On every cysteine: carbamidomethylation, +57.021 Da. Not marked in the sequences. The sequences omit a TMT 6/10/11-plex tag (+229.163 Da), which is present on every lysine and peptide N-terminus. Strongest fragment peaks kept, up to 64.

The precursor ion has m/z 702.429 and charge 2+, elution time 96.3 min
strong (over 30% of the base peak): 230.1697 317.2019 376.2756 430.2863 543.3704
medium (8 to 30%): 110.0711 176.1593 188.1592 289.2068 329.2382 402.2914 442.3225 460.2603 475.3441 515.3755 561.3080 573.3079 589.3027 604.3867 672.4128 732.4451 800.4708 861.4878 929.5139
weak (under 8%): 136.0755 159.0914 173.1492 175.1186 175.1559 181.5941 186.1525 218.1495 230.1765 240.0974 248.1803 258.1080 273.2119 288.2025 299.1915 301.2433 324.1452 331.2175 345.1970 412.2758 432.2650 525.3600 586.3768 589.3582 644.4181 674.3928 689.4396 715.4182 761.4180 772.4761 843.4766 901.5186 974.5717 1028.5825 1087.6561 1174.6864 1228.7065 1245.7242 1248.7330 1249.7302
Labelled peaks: 376.2756: y1 +K; 475.3441: y2 +V; 604.3867: y3 +E; 732.4451: y4 +Q; 861.4878: y5 +E; 974.5717: y6 +I; 1087.6561: y7 +L; 317.2019: b1 +S; 430.2863: b2 +L; 543.3704: b3 +I; 672.4128: b4 +E; 800.4708: b5 +Q; 929.5139: b6 +E; 1028.5825: b7 +V; 586.3768: y3-H2O; 715.4182: y4-NH3; 843.4766: y5-H2O; 412.2758: b2-H2O; 525.3600: b3-H2O; 289.2068: a1; 402.2914: a2; 515.3755: a3; 644.4181: a4; 772.4761: a5; 901.5186: a6; 240.0974: int. EQ-H2O; 258.1080: int. EQ; 230.1697: cleaved tag
Putative peptide: SLIEQEVK
How sure: 50%
Alternatives: SLLEQEVK, 50%
I/L variants: identical fragment masses.
Observed mass: 1402.843 Da

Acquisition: Sample species: Sus scrofa domesticus. Sample conditions: material: lung tissue; tmt mix: control and hydrogen sulfide inhalation lung samples; fraction: fraction 4. Protease used: trypsin. Acquired on Orbitrap Fusion Lumos with HCD.